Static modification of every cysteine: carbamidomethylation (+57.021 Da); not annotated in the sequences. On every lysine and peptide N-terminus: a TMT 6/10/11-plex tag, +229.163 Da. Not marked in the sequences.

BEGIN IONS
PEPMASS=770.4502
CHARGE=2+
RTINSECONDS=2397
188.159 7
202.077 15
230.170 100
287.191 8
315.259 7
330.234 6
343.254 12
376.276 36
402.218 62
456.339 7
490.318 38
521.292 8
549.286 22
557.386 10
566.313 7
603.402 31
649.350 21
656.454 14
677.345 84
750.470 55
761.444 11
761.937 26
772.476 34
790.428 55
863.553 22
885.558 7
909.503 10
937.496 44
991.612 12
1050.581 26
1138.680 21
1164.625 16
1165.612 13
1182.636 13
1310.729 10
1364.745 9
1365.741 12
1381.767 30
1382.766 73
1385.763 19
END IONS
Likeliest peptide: GDFQIFLNK (firm, 99%)
Modified residues: only the fixed ones
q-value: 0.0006
Neutral mass: 1538.886 Da
Assignments: 230.17 -> whole tag, 677.35 -> b4+, 402.22 -> b2+, 790.43 -> b5+, 750.47 -> y4+, 937.50 -> b6+, 490.32 -> y2+, 376.28 -> y1+, 603.40 -> y3+, 761.94 -> precursor-NH3++, 1050.58 -> b7+, 549.29 -> b3+, 863.55 -> y5+, 649.35 -> a4+, 1138.68 -> y7+, 1164.63 -> b8+, 991.61 -> y6+, 761.44 -> precursor-H2O++, 909.50 -> a6+, 287.19 -> b1+, 521.29 -> a3+

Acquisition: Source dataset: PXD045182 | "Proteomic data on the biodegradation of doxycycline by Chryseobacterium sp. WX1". The sample was taken from Chryseobacterium sp. P567. Recorded for this sample: strain: WX1; material: cells; time: 24 h; medium: doxycycline degradation medium. The proteins had been digested by trypsin. Instrument used: Orbitrap Exploris 480. Fragmentation used: HCD.